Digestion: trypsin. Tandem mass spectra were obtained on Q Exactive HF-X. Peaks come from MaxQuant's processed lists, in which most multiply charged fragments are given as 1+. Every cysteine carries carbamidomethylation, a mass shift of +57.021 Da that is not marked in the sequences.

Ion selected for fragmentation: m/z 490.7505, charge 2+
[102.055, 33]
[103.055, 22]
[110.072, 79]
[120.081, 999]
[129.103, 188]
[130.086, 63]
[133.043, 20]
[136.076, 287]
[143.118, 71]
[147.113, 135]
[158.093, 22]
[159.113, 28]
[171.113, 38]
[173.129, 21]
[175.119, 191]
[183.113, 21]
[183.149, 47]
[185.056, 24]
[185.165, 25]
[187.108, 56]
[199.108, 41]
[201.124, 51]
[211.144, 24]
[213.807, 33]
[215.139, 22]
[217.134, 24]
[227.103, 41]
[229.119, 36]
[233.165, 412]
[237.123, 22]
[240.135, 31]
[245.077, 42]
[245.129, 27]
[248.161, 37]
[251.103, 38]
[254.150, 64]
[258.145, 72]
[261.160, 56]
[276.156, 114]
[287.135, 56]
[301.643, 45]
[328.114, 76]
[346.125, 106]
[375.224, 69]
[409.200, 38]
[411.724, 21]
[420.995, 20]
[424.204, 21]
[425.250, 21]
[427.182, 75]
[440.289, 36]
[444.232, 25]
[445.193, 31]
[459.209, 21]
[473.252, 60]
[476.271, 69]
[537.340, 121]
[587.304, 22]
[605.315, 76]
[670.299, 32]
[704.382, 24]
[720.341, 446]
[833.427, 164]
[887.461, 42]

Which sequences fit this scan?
{"FLDETVEK": "firm, 99%"}

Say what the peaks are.
102.06 immonium E
120.08 immonium F
129.10 y(1)-H2O
130.09 y(1)-NH3
147.11 y(1)
173.13 int(TV-CO)
183.11 int(TV-H2O)
201.12 int(TV)
229.12 int(LD)
233.17 a(2)
245.08 int(DE)
258.15 y(2)-H2O
261.16 b(2)
276.16 y(2)
328.11 int(DET-H2O)
346.13 int(DET)
375.22 y(3)
445.19 int(DETV)
459.21 int(LDET)
476.27 y(4)
587.30 y(5)-H2O
605.32 y(5)
720.34 y(6)
833.43 y(7)

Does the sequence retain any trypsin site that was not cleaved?
No missed cleavages.

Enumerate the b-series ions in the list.
b2.